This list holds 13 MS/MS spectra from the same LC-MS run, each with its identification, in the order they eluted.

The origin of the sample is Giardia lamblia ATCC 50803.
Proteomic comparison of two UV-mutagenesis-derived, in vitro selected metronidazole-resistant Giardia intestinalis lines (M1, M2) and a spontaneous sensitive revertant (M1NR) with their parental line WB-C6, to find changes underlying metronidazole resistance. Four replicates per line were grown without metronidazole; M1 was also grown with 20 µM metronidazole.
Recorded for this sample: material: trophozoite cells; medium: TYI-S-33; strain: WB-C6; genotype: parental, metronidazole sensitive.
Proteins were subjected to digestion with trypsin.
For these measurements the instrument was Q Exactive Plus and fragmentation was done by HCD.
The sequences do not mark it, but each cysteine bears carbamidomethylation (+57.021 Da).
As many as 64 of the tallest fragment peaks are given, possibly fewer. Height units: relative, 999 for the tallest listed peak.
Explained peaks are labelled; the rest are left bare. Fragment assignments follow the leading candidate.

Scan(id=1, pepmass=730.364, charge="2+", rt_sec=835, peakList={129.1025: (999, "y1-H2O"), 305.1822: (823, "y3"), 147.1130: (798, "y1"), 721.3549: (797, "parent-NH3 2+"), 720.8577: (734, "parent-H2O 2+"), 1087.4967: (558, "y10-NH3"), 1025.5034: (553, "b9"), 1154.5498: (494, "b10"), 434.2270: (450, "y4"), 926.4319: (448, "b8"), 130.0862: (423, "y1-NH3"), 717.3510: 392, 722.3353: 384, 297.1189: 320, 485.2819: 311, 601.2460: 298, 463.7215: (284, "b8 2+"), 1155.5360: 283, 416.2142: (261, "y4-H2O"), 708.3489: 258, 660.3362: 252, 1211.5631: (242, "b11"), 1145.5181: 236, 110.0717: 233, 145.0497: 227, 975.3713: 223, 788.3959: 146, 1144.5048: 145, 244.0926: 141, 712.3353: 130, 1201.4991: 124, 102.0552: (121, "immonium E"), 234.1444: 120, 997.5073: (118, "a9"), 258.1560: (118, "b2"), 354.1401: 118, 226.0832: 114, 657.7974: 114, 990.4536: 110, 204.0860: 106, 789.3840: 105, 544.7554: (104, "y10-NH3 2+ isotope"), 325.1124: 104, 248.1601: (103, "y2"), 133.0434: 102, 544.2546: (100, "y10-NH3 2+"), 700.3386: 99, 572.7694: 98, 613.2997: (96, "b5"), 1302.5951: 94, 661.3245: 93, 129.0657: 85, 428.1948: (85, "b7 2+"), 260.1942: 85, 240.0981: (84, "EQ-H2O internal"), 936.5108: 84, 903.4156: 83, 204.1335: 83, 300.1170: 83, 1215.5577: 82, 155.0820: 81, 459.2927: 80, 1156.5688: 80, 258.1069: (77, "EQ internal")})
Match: RTPEEQNAVEGTK via the M+1 peak (99%)

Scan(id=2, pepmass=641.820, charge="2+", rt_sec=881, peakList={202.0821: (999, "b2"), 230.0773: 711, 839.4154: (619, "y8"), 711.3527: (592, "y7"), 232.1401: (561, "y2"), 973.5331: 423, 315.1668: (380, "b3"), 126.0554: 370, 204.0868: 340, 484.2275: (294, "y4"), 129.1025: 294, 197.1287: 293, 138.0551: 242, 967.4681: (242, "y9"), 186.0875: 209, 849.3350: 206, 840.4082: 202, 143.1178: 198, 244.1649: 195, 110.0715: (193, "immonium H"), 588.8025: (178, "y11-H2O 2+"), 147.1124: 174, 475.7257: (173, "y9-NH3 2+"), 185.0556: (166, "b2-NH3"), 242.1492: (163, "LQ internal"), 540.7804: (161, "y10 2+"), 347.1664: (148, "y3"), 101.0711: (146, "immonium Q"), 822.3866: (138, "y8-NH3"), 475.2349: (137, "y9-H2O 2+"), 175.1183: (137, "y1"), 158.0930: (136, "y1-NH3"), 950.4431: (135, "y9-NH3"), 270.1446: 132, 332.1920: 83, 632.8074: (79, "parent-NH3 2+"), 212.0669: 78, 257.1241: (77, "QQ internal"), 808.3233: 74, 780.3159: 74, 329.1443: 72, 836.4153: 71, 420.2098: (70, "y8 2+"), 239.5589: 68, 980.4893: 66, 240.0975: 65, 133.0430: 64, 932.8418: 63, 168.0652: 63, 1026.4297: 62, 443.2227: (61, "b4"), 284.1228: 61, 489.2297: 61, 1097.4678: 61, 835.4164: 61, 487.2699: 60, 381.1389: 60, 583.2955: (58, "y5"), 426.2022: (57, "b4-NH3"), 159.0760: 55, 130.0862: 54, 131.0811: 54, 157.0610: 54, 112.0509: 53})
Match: SNLQQAGVHDGR via the M+1 peak (99%)

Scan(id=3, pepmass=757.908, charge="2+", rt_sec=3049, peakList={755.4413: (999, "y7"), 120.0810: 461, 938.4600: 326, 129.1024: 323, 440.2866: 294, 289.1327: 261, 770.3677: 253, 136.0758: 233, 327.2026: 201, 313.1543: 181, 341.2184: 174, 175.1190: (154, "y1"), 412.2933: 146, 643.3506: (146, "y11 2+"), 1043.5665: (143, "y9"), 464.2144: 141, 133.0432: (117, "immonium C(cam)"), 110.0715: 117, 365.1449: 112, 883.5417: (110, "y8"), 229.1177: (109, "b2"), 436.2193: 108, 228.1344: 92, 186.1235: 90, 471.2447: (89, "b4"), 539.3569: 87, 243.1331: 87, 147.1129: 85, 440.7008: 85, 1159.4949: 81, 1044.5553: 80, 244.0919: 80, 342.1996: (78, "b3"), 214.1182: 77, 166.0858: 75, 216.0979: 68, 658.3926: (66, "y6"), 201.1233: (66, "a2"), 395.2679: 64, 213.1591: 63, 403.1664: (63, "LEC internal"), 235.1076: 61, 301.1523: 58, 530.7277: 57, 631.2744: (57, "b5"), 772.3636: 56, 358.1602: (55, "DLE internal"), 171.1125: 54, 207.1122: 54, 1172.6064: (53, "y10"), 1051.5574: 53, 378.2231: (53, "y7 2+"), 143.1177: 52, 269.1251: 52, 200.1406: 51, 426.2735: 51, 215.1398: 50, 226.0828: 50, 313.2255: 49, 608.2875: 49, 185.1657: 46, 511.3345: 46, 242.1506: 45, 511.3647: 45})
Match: LDLECKPPLTTAR via the M+1 peak (99%)

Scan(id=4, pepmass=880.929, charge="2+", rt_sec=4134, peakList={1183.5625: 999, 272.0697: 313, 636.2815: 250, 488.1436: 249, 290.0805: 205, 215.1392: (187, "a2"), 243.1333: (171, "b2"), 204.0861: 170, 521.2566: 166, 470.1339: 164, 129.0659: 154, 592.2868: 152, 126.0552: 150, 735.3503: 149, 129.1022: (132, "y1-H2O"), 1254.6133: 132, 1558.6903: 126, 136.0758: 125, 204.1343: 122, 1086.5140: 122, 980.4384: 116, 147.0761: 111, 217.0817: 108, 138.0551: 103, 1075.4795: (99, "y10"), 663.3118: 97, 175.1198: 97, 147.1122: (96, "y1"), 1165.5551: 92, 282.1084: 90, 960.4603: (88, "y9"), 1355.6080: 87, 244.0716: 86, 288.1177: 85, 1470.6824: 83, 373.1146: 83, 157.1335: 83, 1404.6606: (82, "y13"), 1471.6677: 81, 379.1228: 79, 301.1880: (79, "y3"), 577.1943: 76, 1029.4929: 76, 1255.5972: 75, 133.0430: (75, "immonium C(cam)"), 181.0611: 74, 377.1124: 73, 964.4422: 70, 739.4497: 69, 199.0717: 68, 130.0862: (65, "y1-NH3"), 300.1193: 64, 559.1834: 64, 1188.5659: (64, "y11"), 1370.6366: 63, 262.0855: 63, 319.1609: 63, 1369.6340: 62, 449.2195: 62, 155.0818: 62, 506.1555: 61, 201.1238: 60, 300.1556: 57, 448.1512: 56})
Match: ELITDLDANNSCIGPK via the M+1 peak (90%)

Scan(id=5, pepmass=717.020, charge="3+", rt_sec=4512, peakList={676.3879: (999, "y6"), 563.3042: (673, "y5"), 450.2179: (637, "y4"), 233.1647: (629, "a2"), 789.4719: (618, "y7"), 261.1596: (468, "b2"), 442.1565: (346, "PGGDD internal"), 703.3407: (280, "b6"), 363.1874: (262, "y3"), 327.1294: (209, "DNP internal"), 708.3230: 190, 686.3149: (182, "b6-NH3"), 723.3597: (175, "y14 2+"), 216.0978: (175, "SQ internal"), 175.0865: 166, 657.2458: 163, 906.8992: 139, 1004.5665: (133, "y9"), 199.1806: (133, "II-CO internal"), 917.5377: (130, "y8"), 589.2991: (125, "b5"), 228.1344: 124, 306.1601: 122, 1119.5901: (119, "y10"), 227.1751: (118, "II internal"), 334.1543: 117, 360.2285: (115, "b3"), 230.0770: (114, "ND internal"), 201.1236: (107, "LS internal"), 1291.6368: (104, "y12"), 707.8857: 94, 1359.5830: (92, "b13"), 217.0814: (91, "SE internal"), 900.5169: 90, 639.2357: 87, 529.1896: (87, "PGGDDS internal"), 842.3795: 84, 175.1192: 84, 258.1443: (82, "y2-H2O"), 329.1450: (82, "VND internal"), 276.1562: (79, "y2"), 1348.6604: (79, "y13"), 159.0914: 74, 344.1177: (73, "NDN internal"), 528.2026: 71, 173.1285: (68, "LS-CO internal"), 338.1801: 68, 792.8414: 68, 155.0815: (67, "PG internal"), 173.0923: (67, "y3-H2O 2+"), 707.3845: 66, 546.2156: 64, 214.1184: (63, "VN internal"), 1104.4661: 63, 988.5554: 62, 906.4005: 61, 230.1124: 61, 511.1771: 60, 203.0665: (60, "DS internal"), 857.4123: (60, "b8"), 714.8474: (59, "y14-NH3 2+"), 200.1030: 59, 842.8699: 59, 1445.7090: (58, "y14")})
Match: FIVNDNPGGDDSQIILSSEK via the M+1 peak (99%)

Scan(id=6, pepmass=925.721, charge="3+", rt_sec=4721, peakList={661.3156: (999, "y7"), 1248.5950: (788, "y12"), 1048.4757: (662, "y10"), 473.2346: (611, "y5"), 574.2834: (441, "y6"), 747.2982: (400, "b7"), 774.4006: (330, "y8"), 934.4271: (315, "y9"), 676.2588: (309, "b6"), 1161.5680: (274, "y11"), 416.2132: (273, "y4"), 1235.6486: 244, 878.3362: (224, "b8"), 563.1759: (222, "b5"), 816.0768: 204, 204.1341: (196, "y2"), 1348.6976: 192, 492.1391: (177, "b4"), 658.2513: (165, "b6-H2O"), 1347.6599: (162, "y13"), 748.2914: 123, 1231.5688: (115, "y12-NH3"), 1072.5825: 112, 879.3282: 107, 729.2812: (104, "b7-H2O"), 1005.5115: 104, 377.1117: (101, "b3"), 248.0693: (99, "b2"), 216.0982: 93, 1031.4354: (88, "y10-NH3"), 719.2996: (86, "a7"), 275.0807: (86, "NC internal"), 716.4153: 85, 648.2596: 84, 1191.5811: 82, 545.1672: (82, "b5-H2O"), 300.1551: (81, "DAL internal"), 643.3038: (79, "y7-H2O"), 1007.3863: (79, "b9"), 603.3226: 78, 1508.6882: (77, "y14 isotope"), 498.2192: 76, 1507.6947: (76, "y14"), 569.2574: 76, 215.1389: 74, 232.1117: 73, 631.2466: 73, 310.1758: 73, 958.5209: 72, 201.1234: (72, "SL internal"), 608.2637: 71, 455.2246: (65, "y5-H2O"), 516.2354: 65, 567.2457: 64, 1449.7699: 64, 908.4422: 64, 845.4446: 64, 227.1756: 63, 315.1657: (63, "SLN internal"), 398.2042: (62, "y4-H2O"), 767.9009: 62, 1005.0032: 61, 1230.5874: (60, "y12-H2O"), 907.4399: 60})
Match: CSEDALAMEDGSCVSLNCISTGPDGK via the M+2 peak (99%)

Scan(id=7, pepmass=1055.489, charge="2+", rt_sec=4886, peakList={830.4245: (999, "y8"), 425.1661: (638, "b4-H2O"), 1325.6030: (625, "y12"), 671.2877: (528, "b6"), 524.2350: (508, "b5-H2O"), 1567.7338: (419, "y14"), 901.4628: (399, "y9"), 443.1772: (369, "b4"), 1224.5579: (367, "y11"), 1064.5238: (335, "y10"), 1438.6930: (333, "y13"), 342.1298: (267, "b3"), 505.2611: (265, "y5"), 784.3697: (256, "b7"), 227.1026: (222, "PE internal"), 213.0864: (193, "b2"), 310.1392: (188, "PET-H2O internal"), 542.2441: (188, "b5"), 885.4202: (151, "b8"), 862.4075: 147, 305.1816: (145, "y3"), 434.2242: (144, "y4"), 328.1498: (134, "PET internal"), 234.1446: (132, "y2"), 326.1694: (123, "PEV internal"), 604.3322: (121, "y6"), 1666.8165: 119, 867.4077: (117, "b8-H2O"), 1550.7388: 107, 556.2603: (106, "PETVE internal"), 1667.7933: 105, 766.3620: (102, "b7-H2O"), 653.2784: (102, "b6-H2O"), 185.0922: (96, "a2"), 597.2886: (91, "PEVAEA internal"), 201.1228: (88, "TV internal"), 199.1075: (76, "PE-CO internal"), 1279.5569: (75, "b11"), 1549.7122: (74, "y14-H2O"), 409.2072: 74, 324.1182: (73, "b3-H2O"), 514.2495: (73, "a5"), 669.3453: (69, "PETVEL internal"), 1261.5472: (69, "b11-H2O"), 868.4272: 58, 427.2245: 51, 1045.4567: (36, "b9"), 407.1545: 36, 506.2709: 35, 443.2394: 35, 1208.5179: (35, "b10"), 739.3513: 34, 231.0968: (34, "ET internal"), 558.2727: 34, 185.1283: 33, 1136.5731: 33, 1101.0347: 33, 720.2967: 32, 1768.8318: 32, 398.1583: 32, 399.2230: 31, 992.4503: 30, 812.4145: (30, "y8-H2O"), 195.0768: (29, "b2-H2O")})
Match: DPETVELTCYAPEVAEASK via the M+1 peak (99%)

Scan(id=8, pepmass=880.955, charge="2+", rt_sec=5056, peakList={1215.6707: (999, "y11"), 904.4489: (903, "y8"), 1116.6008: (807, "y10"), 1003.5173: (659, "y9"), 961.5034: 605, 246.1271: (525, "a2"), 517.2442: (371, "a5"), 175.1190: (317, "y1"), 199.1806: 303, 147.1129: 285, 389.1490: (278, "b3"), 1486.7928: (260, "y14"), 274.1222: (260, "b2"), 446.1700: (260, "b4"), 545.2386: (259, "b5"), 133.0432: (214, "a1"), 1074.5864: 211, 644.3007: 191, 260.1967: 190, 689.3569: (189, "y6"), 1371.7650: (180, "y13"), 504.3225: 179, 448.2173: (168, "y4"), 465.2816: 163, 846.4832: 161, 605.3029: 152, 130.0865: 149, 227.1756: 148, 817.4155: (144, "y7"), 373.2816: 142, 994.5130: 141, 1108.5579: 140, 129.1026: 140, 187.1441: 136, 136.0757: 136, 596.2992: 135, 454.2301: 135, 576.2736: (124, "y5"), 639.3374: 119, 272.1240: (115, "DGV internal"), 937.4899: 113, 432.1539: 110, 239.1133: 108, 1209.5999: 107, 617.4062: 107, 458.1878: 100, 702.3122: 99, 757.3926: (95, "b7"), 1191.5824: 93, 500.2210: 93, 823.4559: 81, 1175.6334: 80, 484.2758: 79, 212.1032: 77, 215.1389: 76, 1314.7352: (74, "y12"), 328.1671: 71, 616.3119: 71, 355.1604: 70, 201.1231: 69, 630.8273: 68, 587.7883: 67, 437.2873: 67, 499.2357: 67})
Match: CLDGVVLVSQLQSADR via the M+1 peak (99%)

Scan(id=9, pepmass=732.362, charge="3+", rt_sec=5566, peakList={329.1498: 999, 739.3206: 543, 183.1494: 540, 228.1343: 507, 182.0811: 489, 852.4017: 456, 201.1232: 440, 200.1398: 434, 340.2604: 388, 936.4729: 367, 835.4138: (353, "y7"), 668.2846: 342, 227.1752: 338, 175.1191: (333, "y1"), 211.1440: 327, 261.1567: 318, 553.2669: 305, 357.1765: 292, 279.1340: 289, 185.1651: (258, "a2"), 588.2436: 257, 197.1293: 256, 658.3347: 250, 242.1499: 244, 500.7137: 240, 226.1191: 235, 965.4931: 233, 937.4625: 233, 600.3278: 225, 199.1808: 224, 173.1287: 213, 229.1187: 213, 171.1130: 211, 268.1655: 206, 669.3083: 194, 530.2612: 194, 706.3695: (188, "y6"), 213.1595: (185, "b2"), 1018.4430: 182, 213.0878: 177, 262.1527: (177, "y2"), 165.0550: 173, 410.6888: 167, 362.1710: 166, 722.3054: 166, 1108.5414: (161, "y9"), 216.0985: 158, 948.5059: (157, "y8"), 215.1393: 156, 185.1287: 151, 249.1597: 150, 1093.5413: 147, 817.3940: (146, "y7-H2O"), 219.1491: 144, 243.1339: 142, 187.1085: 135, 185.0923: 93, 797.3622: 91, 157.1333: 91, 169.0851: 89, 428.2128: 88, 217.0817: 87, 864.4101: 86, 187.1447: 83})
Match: LVGLDSPFEQCIETTEISR via the M+1 peak (90%)

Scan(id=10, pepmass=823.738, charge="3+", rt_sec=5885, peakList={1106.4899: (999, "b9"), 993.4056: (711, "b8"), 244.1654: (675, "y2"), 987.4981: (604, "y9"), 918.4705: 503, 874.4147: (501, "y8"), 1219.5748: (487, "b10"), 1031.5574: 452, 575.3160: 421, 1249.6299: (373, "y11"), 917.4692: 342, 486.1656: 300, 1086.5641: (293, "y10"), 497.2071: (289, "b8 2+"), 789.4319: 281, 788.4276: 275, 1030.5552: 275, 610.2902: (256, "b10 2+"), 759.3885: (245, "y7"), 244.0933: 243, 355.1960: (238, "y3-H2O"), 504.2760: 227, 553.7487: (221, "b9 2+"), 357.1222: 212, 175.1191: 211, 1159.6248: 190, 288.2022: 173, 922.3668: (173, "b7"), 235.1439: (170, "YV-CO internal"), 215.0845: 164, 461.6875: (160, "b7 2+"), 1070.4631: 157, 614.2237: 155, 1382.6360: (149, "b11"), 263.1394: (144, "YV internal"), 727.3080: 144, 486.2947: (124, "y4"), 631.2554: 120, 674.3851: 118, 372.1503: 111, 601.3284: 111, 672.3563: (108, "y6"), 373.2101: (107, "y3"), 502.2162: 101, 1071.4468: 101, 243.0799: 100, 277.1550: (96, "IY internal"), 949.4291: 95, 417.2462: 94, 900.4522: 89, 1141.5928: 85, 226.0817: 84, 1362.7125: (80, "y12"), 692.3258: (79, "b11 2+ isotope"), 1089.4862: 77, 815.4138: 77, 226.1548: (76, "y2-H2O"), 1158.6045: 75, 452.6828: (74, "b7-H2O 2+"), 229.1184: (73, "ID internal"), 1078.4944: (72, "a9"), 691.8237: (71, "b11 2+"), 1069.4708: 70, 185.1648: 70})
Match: HYYQNTDALIYVIDSADLEPK via the M+1 peak (99%)

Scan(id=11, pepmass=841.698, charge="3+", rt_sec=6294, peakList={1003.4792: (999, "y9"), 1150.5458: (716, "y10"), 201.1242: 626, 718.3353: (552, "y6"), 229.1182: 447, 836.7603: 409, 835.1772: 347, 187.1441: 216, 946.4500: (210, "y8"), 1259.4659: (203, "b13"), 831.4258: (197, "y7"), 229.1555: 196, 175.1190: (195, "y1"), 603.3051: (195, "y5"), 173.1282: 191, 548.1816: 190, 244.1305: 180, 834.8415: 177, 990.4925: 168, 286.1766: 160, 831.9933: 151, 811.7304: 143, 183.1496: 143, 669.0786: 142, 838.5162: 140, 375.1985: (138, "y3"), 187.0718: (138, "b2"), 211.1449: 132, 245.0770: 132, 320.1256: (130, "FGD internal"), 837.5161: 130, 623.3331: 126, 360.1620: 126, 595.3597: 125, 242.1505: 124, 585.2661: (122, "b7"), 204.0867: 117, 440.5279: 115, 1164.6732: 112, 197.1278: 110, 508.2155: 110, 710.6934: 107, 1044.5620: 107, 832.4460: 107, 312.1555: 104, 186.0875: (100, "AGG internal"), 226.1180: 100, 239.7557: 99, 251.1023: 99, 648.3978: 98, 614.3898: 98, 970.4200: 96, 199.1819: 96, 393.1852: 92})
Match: DAAGGNVEDGEEDLFGDLDLDAER via the M+1 peak (90%)

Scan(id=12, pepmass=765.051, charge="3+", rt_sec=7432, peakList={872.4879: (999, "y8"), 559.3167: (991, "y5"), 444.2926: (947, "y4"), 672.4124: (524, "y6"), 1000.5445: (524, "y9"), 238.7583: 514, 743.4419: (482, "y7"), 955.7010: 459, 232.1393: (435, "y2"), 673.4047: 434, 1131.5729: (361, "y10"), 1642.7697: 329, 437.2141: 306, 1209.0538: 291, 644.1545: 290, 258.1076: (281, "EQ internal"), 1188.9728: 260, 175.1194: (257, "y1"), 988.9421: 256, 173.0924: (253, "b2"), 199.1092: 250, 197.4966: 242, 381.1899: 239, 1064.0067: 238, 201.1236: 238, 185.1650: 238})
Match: TAADVFANEQLMQEALDLVGR via the M+2 peak (99%)

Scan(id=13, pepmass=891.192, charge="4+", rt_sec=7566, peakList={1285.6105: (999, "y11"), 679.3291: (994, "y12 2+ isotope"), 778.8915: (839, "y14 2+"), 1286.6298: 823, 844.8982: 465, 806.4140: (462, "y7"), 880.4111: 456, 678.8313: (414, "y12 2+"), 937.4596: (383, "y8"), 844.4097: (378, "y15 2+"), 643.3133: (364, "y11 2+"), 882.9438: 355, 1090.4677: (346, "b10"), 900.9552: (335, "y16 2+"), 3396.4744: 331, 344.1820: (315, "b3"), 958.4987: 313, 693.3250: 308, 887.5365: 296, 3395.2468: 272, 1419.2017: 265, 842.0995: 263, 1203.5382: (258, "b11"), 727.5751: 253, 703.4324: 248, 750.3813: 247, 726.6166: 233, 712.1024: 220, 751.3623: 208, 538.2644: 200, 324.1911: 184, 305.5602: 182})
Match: TELTEENSGEIVTLELIMSLAPNHMSAICTVR via the M+3 peak (85%)